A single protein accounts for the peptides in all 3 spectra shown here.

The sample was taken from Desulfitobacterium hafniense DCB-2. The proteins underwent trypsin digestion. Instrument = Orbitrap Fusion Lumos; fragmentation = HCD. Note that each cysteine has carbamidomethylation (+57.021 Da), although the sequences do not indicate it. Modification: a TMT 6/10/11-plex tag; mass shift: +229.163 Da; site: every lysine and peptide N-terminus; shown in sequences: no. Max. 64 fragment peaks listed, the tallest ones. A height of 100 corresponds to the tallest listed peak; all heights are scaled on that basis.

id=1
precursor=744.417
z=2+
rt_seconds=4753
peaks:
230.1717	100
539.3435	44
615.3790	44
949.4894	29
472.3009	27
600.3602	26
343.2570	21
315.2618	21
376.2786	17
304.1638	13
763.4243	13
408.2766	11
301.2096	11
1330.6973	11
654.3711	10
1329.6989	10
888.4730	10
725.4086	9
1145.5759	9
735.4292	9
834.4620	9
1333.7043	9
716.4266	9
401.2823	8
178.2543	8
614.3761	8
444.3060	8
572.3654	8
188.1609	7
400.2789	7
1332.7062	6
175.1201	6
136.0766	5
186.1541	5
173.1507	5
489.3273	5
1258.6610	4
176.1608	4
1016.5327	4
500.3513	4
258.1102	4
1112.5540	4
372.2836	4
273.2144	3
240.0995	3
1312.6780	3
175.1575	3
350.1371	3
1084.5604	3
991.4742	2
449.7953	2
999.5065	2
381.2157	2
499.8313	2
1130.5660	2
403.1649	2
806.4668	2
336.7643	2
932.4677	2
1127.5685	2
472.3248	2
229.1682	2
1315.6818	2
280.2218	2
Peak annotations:
376.2786  y1
539.3435  y2
654.3711  y3
725.4086  y4
888.4730  y5
1016.5327  y6
1145.5759  y7
343.2570  b1
472.3009  b2
600.3602  b3
763.4243  b4
834.4620  b5
949.4894  b6
1112.5540  b7
999.5065  y6-NH3
1127.5685  y7-H2O
932.4677  b6-NH3
315.2618  a1
444.3060  a2
572.3654  a3
735.4292  a4
806.4668  a5
1084.5604  a7
240.0995  internal-EQ-H2O
258.1102  internal-EQ
350.1371  internal-YAD
136.0766  Imm-Y
230.1717  intact tag
First choice: IEQYADYK
Confidence: 99%

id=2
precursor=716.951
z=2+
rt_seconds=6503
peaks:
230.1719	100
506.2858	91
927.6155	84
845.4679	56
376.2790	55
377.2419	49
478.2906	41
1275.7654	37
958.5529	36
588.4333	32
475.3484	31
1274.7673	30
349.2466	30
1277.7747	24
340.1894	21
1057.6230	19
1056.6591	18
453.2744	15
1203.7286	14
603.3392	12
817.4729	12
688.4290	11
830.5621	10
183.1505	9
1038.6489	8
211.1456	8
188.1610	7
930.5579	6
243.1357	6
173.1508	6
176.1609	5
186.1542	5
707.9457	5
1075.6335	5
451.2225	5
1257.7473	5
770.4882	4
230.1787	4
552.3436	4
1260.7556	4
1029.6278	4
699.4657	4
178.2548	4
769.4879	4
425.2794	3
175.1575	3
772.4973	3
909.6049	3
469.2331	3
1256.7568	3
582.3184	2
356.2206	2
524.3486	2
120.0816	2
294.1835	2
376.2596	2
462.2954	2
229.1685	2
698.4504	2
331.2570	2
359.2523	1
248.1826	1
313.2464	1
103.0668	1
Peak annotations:
376.2790  y1
475.3484  y2
588.4333  y3
830.5621  y5
927.6155  y6
1056.6591  y7
377.2419  b1
506.2858  b2
603.3392  b3
845.4679  b5
958.5529  b6
1057.6230  b7
359.2523  y1-NH3
699.4657  y4-H2O
909.6049  y6-H2O
1038.6489  y7-H2O
349.2466  a1
478.2906  a2
817.4729  a5
930.5579  a6
1029.6278  a7
707.9457  p-H2O(2+)
183.1505  internal-PL-CO
211.1456  internal-PL
243.1357  internal-LE
340.1894  internal-EPL
356.2206  internal-LEL
453.2744  internal-PLEL
469.2331  internal-EPLE
552.3436  internal-PLELV
120.0816  Imm-F
230.1719  intact tag
First choice: FEPLELVK
Confidence: 99%

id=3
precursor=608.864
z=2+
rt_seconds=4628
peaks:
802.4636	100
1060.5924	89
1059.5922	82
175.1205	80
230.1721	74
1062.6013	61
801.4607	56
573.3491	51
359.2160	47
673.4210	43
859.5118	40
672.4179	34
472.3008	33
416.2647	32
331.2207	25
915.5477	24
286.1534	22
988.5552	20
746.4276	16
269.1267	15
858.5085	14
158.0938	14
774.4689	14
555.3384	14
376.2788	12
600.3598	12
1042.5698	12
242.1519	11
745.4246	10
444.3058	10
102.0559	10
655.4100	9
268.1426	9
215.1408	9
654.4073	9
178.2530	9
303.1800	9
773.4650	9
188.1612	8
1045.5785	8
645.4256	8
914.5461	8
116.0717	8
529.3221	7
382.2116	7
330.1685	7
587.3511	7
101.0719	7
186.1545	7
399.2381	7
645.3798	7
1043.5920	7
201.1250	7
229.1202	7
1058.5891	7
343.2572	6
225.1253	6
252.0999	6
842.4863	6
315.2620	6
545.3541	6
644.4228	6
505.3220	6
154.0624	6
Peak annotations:
175.1205  y1
303.1800  y2
416.2647  y3
745.4246  y6
858.5085  y7
359.2160  b1
472.3008  b2
573.3491  b3
672.4179  b4
801.4607  b5
914.5461  b6
158.0938  y1-NH3
286.1534  y2-NH3
399.2381  y3-NH3
555.3384  b3-H2O
654.4073  b4-H2O
331.2207  a1
444.3058  a2
545.3541  a3
644.4228  a4
773.4650  a5
330.1685  internal-TVE
101.0719  Imm-Q
102.0559  Imm-E
230.1721  intact tag
First choice: ELTVELQR
Confidence: 99%

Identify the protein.
DNA polymerase I (polA, B8FU82).

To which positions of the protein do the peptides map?
IEQYADYK (66-73), FEPLELVK (424-431), ELTVELQR (502-509).

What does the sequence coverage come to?
Coverage by residue: 24 of 873 (3%).